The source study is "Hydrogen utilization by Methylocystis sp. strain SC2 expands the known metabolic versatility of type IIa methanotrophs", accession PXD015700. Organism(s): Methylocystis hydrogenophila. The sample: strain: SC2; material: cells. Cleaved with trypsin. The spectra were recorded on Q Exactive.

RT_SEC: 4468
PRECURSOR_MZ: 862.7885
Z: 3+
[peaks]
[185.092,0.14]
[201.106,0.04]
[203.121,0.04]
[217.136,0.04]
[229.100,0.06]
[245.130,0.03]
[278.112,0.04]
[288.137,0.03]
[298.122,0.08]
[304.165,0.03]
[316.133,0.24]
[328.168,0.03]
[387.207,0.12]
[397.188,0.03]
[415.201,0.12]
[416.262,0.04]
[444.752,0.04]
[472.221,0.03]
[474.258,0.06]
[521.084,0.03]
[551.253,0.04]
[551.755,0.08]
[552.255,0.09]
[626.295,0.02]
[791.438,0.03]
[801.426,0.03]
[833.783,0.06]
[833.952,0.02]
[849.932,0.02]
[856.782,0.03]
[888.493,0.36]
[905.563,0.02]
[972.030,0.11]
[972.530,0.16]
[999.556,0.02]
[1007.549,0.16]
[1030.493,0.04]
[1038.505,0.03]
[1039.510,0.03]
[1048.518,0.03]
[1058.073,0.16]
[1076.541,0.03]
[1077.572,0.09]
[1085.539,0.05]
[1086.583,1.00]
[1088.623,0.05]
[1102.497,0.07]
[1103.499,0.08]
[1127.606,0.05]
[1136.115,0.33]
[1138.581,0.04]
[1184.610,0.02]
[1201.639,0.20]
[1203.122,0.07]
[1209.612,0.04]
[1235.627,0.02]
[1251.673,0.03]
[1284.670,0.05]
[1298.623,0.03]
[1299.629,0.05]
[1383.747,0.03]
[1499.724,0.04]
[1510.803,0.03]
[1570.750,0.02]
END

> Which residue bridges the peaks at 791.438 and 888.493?
The gap comes to 97.055. The residue that fits is proline (P), residue mass 97.053.

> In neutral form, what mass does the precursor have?
Result 2585.344 Da; calc: (m/z − 1.00728) × 3.

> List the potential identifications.
* SPMVGTAYLRPNPDAKPFVEIGAR: confident, 99%

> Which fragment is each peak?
[(185.092, "b(2)"), (201.106, "internal-PM-28"), (229.100, "internal-PM"), (245.130, "internal-PF"), (288.137, "a(3)"), (298.122, "b(3)-18"), (316.133, "b(3)"), (328.168, "internal-PMV"), (387.207, "a(4)"), (397.188, "b(4)-18"), (415.201, "b(4)"), (416.262, "y(4)"), (444.752, "y(8)^2"), (472.221, "b(5)"), (626.295, "b(7)-18"), (791.438, "y(7)"), (801.426, "y(22)^3"), (833.783, "y(23)^3"), (833.952, "y(15)^2"), (849.932, "b(16)^2"), (856.782, "prec-18^3"), (888.493, "y(8)"), (972.030, "y(17)^2"), (972.530, "y(17)^2 M+1"), (999.556, "y(9)-17"), (1007.549, "y(18)^2"), (1058.073, "y(19)^2"), (1077.572, "y(20)-18^2"), (1086.583, "y(20)^2"), (1127.606, "y(21)-17^2"), (1136.115, "y(21)^2"), (1201.639, "y(22)^2"), (1499.724, "b(14)"), (1510.803, "y(14)"), (1570.750, "b(15)")]